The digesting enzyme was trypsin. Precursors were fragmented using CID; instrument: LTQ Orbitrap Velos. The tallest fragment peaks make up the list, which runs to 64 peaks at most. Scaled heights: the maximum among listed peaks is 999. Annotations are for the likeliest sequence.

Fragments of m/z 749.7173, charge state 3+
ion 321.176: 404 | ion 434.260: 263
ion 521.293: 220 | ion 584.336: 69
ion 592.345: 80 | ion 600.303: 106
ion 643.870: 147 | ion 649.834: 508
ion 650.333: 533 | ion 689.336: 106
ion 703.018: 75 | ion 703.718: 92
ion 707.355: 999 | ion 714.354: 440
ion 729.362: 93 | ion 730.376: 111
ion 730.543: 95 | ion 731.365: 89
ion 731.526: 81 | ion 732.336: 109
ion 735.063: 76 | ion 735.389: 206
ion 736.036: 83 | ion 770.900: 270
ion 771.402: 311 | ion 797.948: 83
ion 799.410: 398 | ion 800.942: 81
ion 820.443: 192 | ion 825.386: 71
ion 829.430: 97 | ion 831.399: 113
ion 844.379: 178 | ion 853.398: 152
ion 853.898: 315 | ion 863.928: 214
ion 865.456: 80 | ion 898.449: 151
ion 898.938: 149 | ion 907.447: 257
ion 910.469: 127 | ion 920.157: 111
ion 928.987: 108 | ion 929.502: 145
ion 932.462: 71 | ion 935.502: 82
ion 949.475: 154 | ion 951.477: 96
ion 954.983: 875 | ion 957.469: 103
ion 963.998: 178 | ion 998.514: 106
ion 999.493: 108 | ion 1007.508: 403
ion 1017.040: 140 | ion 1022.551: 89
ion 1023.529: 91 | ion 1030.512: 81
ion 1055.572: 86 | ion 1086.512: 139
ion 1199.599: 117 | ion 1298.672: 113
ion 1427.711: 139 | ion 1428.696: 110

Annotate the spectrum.
y7 at 707.36; y6 at 650.33; y3 at 321.18; y4 at 434.26; y5 at 521.29; y8 at 820.44; b9 at 844.38; y9 at 949.48; b11 at 1086.51; b14 at 1427.71; b12 at 1199.60; b13 at 1298.67; y7-H2O at 689.34; b10 at 957.47; y20-NH3++ at 1030.51; y9-NH3 at 932.46

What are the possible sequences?
IGDGAEMAVLELVELGESLSSK (prob. 99%)

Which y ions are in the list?
y3, y4, y5, y6, y7, y8 and y9.

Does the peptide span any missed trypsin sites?
None.

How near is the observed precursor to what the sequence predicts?
Theory gives m/z 749.7190; the error is then -2.3 ppm.

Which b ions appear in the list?
b9, b10, b11, b12, b13 and b14.